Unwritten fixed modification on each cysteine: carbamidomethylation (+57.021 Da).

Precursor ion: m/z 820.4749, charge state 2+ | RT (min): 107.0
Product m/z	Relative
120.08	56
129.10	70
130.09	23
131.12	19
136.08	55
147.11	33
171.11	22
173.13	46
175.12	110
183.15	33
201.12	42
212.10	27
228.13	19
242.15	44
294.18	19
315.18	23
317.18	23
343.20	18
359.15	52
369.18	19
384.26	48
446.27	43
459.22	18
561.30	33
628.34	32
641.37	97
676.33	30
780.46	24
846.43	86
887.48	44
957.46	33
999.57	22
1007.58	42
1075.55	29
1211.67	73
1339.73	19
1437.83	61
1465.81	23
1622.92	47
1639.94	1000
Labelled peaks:
ion	m/z
y1	175.12
y6	641.37
b2	171.11
b9	999.57
b14	1465.81
y7-NH3	780.46
y9-NH3	1007.58
y11-NH3	1211.67
y12-NH3	1339.73
a14	1437.83
p	1639.94
imm F	120.08
Possible sequences:
1. LGLQGFNIRPGQAIR - 60%
Neutral mass: 1638.935 Da

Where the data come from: The sample originates from Schistosoma mansoni. Sample conditions: material: male posterior third (back end); time: adult, 45 days after mouse infection; sex: male. Proteins were subjected to digestion with trypsin.